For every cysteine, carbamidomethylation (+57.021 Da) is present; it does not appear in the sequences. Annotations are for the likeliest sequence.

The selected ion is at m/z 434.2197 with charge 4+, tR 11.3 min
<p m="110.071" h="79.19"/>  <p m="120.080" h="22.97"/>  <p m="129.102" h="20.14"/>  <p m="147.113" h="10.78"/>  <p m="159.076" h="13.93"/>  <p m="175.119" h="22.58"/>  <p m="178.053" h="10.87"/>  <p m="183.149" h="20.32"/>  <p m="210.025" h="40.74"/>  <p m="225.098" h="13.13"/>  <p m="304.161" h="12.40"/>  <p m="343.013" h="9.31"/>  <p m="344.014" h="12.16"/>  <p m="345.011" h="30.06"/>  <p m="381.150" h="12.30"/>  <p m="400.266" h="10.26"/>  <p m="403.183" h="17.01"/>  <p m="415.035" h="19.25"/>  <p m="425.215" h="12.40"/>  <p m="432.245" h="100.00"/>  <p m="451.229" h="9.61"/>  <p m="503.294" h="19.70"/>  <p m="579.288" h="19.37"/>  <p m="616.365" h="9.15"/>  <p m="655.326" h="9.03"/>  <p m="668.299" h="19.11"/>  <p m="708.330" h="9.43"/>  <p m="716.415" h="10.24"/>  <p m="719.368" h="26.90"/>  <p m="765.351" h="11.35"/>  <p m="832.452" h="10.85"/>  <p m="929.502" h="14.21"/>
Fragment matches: 110.071 -> imm(H) | 129.102 -> y1-H2O | 147.113 -> y1 | 225.098 -> b2 | 381.150 -> int NEH | 403.183 -> b7++ | 425.215 -> b4 | 503.294 -> y4 | 655.326 -> y11++ | 668.299 -> b6 | 719.368 -> y6 | 832.452 -> y7 | 929.502 -> y8
Interpretation: HSSINEHPISEAERK
Confidence: 99%
Not ruled out: n/a
Molecular formula: C72H116N24O26
Backbone bonds with an ion: 8 of 14
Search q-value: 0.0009
Order taken from the database: H1-S2, S3-I4, N5-E6, S10-E11, A12-R14

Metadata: Recorded for this sample: material: biological traces on historical clothing; extract: SDS-PAGE single band, trypsin digest. Proteins were digested with trypsin. These spectra were measured on Orbitrap Astral.